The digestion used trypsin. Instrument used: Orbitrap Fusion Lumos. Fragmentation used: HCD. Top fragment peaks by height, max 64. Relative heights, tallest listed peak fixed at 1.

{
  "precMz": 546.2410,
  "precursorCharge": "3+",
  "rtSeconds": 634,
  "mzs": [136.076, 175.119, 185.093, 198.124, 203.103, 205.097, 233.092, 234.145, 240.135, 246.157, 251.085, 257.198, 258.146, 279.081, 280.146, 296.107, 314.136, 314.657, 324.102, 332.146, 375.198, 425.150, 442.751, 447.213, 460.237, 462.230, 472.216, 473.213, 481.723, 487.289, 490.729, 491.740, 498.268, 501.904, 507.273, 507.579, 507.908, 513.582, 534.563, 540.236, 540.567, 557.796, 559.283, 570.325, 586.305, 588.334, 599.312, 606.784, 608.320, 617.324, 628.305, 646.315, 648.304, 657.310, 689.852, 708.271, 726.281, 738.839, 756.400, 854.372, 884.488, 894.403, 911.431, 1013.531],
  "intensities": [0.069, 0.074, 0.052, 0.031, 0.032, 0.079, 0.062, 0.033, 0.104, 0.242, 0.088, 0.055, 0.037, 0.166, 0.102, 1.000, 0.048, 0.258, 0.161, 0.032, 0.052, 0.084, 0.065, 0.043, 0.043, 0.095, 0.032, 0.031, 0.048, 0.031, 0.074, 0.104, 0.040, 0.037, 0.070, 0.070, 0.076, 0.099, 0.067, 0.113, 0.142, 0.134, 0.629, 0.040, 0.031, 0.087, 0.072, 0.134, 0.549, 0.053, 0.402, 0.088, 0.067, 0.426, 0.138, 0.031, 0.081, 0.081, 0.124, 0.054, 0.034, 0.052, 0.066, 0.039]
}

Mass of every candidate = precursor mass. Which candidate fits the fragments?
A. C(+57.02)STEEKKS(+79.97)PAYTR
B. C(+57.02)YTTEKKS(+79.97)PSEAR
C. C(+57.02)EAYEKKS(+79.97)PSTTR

Chosen: B (C(+57.02)YTTEKKS(+79.97)PSEAR).

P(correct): 99%
Interpreted peaks: 296.11: a2, 559.28: y5, 608.32: y11-H3PO4++, 657.31: y11++, 628.31: y6-H3PO4, 314.66: y6-H3PO4++, 246.16: y2, 324.10: b2, 540.57: p-NH3+++, 689.85: y12-H3PO4++, 557.80: y10-H3PO4++, 606.78: y10++, 756.40: y7-H3PO4, 540.24: p-H2O+++, 240.14: internal-EK-H2O, 491.74: y8++, 280.15: y5++, 513.58: p-H3PO4+++, 462.23: y4, 425.15: b3, 726.28: y6, 738.84: y12++, 490.73: b8-H3PO4++, 175.12: y1, 507.27: y9-H3PO4++, 136.08: immonium Y, 648.30: y11-H2O++, 911.43: b7, 442.75: y8-H3PO4++, 257.20: internal-KK, 854.37: y7, 185.09: internal-PS, 375.20: y3, 894.40: b7-NH3, 314.14: internal-PSE, 447.21: b7-H2O++, 1013.53: y9-H3PO4, 258.15: internal-EK, 884.49: y8-H3PO4, 203.10: internal-TT, 332.15: internal-TTE, 708.27: y6-H2O, 487.29: internal-TEKK